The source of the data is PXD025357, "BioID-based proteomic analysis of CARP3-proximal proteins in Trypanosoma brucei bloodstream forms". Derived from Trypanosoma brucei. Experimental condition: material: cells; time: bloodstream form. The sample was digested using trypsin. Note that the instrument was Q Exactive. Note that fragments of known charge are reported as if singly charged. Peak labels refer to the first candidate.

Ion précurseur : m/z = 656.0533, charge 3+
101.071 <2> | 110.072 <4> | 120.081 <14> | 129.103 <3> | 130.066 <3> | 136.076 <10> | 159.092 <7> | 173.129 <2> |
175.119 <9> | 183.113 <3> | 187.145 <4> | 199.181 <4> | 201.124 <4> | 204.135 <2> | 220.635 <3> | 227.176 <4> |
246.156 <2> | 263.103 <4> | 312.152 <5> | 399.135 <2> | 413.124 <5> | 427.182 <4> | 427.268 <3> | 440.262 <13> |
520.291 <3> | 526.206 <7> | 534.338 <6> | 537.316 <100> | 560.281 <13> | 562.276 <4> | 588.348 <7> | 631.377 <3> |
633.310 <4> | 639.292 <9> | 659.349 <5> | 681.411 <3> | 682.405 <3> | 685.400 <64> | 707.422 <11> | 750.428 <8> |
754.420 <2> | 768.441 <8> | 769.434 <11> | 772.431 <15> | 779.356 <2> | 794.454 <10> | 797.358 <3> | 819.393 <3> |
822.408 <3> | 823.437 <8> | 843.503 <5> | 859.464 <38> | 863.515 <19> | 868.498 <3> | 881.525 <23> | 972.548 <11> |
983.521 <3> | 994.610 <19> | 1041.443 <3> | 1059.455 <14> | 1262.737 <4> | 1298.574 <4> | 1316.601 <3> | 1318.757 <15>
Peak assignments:
175.119 → y1 +R
588.348 → y5
685.400 → y6 +P
772.431 → y7 +S
859.464 → y8 +S
972.548 → y9 +L
227.176 → b2 +IL
534.338 → b5 +VHA
681.411 → b6 +F
768.441 → b7 +S
881.525 → b8 +L
994.610 → b9 +L
754.420 → y7-H2O
750.428 → b7-H2O
863.515 → b8-H2O
199.181 → a2
173.129 → int. SL-CO
183.113 → int. SL-H2O
201.124 → int. SL
101.071 → imm Q
110.072 → imm H
120.081 → imm F
Sequences that fit: {"ILVHAFSLLLSSPSQVVR": 0.99}
Calculated mass: 1965.1411 Da | Precursor mass error: -1.6 ppm | Protein match: Tb-292 membrane associated protein (Tb03.5L5.760, Q580S2) | Protein's organism: Trypanosoma brucei | Residues whose order the peaks leave open: V3-A5, S14-V17